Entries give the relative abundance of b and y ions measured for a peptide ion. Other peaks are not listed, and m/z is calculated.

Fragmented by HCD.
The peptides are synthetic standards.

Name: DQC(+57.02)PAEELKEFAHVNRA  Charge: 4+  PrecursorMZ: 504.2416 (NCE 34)
244.0928	33	b2+
298.6668	13	y5++
334.1854	9	y6++
360.1990	17	y3+
404.1234	5	b3+
407.7196	8	y7++
459.2674	30	y4+
472.2408	10	y8++
505.2634	35	y13+++
536.2883	71	y9++
537.6144	100	y14+++
590.9579	24	y15+++
592.8304	16	y10++
596.3263	18	y5+
667.3634	8	y6+
721.8730	22	y12++
757.3915	40	y13++
805.9179	10	y14++
814.4318	12	y7+
943.4744	24	y8+
1071.5695	6	y9+

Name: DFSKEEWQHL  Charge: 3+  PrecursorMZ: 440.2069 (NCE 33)
132.1019	71	y1+
263.1026	13	b2+
269.1608	100	y2+
350.1347	2	b3+
397.2194	14	y3+
485.2431	19	y7++
528.7591	40	y8++
583.2987	18	y4+
602.2933	4	y9++
607.2722	2	b5+
712.3413	13	y5+
736.3148	2	b6+
841.3839	30	y6+

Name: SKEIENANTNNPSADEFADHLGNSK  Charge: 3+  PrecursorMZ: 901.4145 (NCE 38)
147.1128	22	y1+
216.1343	97	b2+
234.1448	39	y2+
345.1768	99	b3+
405.2092	90	y4+
458.2609	33	b4+
518.2933	59	y5+
655.3522	100	y6+
701.3464	26	b6+
770.3792	36	y7+
841.4163	67	y8+
988.4847	64	y9+
1232.5542	45	y11+
1303.5913	36	y12+
1487.6761	39	y14+

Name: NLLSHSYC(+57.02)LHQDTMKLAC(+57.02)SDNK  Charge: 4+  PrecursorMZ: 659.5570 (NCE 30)
147.1128	28	y1+
228.1343	100	b2+
261.1557	91	y2+
341.2183	45	b3+
428.2504	8	b4+
463.2147	15	y4+
516.5695	11	y13+++
584.2784	17	y10++
610.2872	7	b15+++
613.2928	20	b10++
623.2454	26	y5+
641.7919	21	y11++
647.9818	8	b16+++
690.9729	15	y17+++
694.2825	53	y6+
705.8212	13	y12++
734.8355	19	b12++
736.6592	60	y18+++
765.6699	61	y19+++
774.3507	20	y13++
785.3594	19	b13++
792.3574	35	b20+++
803.3646	69	y20+++
807.3665	45	y7+
850.8796	15	b14++
910.9080	11	y15++
935.4615	12	y8+
975.4353	13	b8+
992.4397	15	y16++
1035.9557	24	y17++
1088.5193	10	b9+

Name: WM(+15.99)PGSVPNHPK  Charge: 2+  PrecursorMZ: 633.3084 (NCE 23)
147.1128	1	y1+
244.1656	4	y2+
334.1220	53	b2+
431.1747	1	b3+
466.7511	11	y9++
488.1962	1	b4+
540.2687	4	y10++
575.2283	1	b5+
592.3202	7	y5+
674.2966	2	b6+
691.3886	2	y6+
778.4206	1	y7+
835.4421	3	y8+
932.4948	100	y9+
1022.4512	2	b9+

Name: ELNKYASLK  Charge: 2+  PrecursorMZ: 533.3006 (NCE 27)
147.1128	100	y1+
243.1339	34	b2+
260.1969	26	y2+
347.2289	33	y3+
355.2158	7	y6++
357.1768	9	b3+
412.2372	87	y7++
418.2660	39	y4+
468.7793	66	y8++
485.2718	5	b4+
581.3293	81	y5+
648.3351	5	b5+
709.4243	30	y6+
719.3723	7	b6+
806.4043	13	b7+
823.4672	71	y7+
919.4883	12	b8+
936.5513	3	y8+

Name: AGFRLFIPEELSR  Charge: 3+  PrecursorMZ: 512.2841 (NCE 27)
129.0659	1	b2+
175.1190	1	y1+
262.1510	2	y2+
346.6976	8	b6++
365.6901	100	y6++
375.2350	5	y3+
403.2396	2	b7++
422.2322	1	y7++
432.2354	2	b4+
451.7660	2	b8++
504.2776	17	y4+
516.2873	1	b9++
545.3195	3	b5+
580.8086	1	b10++
630.3589	1	y10++
633.3203	16	y5+
692.3879	46	b6+
703.8932	2	y11++
730.3730	80	y6+
805.4719	49	b7+
843.4570	2	y7+
1031.5673	1	b9+
1160.6099	1	b10+

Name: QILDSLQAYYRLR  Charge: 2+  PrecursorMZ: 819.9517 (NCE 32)
175.1190	15	y1+
242.1499	12	b2+
288.2030	4	y2+
355.2340	3	b3+
444.3041	1	y3+
470.2609	2	b4+
485.2669	2	y7++
541.8089	3	y8++
557.2930	3	b5+
585.3250	100	y9++
607.3674	2	y4+
642.8384	5	y10++
670.3770	1	b6+
699.3804	8	y11++
732.8959	1	b12++
755.9225	4	y12++
798.4356	2	b7+
841.4679	6	y6+
969.5265	5	y7+
1082.6106	2	y8+
1169.6426	5	y9+
1284.6696	4	y10+
1351.7004	2	b11+
1397.7535	4	y11+
1464.7845	3	b12+

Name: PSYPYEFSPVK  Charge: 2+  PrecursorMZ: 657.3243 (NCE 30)
147.1128	26	y1+
185.0921	60	b2+
343.2340	21	y3+
348.1554	16	b3+
430.2660	15	y4+
445.2082	3	b4+
483.7502	22	y8++
565.2819	20	y9++
577.3344	11	y5+
706.3770	10	y6+
869.4404	14	y7+
966.4931	100	y8+
1129.5564	21	y9+
1216.5885	22	y10+

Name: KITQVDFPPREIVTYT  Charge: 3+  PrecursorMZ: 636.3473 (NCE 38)
120.0655	100	y1+
242.1863	17	b2+
283.1288	33	y2+
343.2340	8	b3+
471.2926	9	b4+
570.3610	8	b5+
591.8351	5	b10++
656.3564	29	b11++
685.3879	25	b6+
712.8984	24	b12++
762.4327	14	b13++
812.9565	5	b14++
832.4564	13	b7+
978.5255	4	y8+
1075.5782	7	y9+
1311.7056	5	b11+